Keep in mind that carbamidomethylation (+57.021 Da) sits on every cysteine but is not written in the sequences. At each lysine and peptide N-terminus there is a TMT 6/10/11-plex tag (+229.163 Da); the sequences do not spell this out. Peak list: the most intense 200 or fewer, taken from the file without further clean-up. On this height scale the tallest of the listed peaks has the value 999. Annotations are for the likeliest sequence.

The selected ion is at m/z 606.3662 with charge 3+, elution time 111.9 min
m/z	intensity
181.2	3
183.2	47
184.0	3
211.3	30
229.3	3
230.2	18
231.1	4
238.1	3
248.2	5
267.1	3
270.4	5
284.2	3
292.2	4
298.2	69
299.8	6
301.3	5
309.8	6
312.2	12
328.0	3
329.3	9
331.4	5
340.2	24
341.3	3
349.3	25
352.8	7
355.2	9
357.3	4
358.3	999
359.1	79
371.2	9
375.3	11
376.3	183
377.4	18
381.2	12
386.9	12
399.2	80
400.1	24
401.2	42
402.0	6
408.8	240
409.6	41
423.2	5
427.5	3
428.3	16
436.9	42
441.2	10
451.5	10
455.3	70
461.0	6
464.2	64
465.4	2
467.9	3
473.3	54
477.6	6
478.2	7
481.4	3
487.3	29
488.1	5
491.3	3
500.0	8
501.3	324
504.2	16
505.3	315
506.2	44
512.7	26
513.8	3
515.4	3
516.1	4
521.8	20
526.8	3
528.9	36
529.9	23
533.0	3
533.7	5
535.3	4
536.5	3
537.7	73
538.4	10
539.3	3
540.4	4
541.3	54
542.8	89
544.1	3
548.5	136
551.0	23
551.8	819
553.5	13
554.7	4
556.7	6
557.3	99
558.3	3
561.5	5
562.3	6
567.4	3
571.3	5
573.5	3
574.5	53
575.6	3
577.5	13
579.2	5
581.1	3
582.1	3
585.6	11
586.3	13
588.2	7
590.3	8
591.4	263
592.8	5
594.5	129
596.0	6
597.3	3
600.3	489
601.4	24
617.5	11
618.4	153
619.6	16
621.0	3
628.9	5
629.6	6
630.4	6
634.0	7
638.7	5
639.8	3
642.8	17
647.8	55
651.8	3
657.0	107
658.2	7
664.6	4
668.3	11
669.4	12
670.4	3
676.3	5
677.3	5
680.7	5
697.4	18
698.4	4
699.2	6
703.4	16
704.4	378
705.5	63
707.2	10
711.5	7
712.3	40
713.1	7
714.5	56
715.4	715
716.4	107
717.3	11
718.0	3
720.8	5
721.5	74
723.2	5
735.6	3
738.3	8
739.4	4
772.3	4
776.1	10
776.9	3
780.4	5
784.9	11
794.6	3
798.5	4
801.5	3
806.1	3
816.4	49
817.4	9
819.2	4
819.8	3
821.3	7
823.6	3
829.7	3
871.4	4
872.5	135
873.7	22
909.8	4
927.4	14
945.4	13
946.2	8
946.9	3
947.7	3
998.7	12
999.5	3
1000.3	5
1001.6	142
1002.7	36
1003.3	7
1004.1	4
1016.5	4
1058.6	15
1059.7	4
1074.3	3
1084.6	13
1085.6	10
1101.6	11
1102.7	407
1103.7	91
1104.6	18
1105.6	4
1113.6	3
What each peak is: 376.3 y1, 505.3 y2, 618.4 y3, 715.4 y4, 816.4 y5, 408.8 y5^2, 473.3 y6^2, 557.3 y8^2, 541.3 b3, 704.4 b4, 872.5 b6, 436.9 b6^2, 1001.6 b7, 501.3 b7^2, 1102.7 b8, 551.8 b8^2, 657.0 b10^2, 721.5 b11^2, 487.3 y2-H2O, 464.2 y6-H2O^2, 548.5 y8-H2O^2, 542.8 b8-H2O^2, 591.4 b9-H2O^2, 358.3 y1-H2O or y4^2, 377.4 y1 iso1, 488.1 y2-H2O iso1, 506.2 y2 iso1, 619.6 y3 iso1, 705.5 b4 iso1, 716.4 y4 iso1, 817.4 y5 iso1, 873.7 b6 iso1, 1002.7 b7 iso1, 1103.7 b8 iso1
Peptide matches:
- VVLYPAETPIEK, near certain, 99%
Modified residues: only the fixed ones; Molecular formula: C80[13C]8H143N15[15N]2O23; Mass error: +0.9 ppm; Matched intensity: 72%; Backbone bonds with an ion: 8 of 11; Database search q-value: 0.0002; Protein's organism: Paratrimastix pyriformis; Residues the ladder does not order: V1-L3, P5-A6

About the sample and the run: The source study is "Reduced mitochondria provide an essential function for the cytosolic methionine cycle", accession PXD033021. Organism(s): Paratrimastix pyriformis. Conditions of this sample: material: cells; tmt channels: differential centrifugation subcellular fractions (LOPIT). The digest was prepared with trypsin. Recorded with CID fragmentation (instrument: Orbitrap Fusion). Fragment masses are of low resolution, good to about 0.5 m/z.